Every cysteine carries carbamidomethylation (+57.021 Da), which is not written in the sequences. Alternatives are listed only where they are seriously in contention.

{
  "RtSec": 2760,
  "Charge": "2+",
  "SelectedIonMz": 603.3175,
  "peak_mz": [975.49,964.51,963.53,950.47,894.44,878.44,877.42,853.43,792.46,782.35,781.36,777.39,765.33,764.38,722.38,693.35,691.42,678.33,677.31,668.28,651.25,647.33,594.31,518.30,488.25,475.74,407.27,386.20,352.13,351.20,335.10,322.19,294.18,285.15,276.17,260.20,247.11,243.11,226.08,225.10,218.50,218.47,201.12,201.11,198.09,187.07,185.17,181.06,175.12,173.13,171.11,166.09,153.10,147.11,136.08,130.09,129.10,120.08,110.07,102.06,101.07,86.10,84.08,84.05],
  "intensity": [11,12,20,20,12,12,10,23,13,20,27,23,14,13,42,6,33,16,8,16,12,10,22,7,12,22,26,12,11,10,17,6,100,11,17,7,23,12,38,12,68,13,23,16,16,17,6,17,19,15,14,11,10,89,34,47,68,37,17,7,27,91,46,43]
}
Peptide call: QNGNTGNLIFK, 99%
Modifications: none; Elemental formula: C52H84N16O17; Calculated monoisotopic mass: 1204.6200 Da; Intensity explained: 56%; Protein: GH23390p (Dmel\CG6028, Q95SI7); Location: 222-232; Species: Drosophila melanogaster; Observed mass: 1204.620 Da; Residues whose order the peaks leave open: Q1-N2, G3-N4, G6-L8
Peaks accounted for:
| m/z | ion |
|---|---|
| 84.05 | imm(Q-NH3) |
| 84.08 | imm(K-NH3) |
| 86.10 | imm(L/I) |
| 101.07 | a1 |
| 120.08 | imm(F) |
| 129.10 | y1-H2O |
| 130.09 | y1-NH3 |
| 147.11 | y1 |
| 225.10 | b2-H2O |
| 226.08 | b2-NH3 |
| 243.11 | b2 |
| 276.17 | y2-H2O |
| 285.15 | internal GNL |
| 294.18 | y2 |
| 386.20 | internal TGNL |
| 407.27 | y3 |
| 594.31 | parent-H2O^2 |
| 668.28 | b7-H2O |
| 691.42 | y6 |
| 781.36 | b8-H2O |
| 782.35 | b8-NH3 |
| 792.46 | y7 |
| 894.44 | b9-H2O |
| 963.53 | y9 |
Likely also present: EGAPMGFGSGAVK (2+, m/z 604.29): b2 187.07, y6 518.30, y8 722.38, y9 853.43, y10 950.47

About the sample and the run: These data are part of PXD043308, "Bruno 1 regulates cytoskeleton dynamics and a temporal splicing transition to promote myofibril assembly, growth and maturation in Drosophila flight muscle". The sample originates from Drosophila melanogaster. Experimental condition: material: flight muscle. The protease used was trypsin. Instrument: Q Exactive HF, HCD.